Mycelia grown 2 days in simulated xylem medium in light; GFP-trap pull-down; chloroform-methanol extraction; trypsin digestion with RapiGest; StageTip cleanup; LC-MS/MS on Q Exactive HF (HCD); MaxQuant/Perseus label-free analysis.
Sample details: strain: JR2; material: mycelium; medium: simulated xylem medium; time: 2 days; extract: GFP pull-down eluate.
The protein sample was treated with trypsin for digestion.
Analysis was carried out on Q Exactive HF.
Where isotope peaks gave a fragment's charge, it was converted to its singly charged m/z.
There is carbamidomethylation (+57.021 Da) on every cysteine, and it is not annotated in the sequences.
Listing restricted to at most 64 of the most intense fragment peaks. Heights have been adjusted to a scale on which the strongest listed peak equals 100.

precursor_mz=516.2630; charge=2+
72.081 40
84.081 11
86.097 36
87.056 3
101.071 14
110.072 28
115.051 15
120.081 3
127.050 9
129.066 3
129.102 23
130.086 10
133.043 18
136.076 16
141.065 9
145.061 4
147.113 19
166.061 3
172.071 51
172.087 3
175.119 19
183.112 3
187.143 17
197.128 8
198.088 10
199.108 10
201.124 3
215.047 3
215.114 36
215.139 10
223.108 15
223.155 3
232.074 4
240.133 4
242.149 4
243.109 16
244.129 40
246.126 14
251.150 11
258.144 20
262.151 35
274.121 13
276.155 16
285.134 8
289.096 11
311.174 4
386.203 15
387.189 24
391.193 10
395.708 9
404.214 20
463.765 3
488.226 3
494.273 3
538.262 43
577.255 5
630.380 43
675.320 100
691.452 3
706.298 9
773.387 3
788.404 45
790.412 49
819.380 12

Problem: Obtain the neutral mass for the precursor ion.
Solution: Neutral mass: 1030.511 Da; formula: (m/z − 1.00728) × 2.

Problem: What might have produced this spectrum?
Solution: SGVLHFESR [0.90]

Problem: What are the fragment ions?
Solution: y1+ +R (175.119), y2+ +S (262.151), y3+ +E (391.193), y4+ +F (538.262), y5+ +H (675.320), y6+ +L (788.404), b2+ +SG (145.061), b3+ +V (244.129), b5+ +LH (494.273), b2-H2O+ (127.050), immonium V (72.081), immonium L/I (86.097), immonium H (110.072), immonium F (120.081)

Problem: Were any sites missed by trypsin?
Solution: No, none.